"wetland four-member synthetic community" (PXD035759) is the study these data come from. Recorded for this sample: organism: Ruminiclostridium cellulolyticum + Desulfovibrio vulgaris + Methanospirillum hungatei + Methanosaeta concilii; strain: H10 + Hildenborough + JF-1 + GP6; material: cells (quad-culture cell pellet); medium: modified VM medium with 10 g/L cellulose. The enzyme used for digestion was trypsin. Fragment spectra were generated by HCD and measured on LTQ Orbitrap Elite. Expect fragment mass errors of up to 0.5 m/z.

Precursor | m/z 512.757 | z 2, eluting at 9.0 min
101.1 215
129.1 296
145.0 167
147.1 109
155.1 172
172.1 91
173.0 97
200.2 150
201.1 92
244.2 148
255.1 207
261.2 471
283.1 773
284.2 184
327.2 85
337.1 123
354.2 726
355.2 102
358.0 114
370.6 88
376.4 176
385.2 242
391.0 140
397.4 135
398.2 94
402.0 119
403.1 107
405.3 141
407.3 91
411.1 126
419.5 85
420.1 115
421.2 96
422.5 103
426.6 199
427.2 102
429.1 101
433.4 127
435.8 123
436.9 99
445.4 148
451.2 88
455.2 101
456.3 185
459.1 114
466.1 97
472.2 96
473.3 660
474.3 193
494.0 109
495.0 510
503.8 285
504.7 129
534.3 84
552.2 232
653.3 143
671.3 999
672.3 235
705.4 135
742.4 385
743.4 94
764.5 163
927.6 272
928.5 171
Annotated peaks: y(1) +K (147.1); y(2) +N (261.2); y(4) +PD (473.3); y(6) +PT (671.3); y(7) +A (742.4); y(8) 2+ +Q (435.8); y(9) +G (927.6); b(2) +PG (155.1); b(3) +Q (283.1); b(4) +A (354.2); b(5) +P (451.2); b(6) +T (552.2); b(8) +PD (764.5); y(1)-H2O (129.1); y(2)-NH3 (244.2); y(4)-NH3 (456.3); b(4)-NH3 (337.1); b(6)-H2O (534.3); a(3) (255.1); precursor-H2O 2+ (503.8); b(4) isotope (355.2); y(4) isotope (474.3); y(6) isotope (672.3); y(7) isotope (743.4); y(9) isotope (928.5)
ID: PGQAPTPDNK (0.99)
Chemical formula: C43H69N13O16 | Calculated mass: 1023.4985 Da | Matched intensity: 58% | Protein: Extracellular solute-binding protein family 1 (Ccel_0150, B8I4I4) | Location: 64-73 | Organism: Ruminiclostridium cellulolyticum | Termini: one end was not made by the enzyme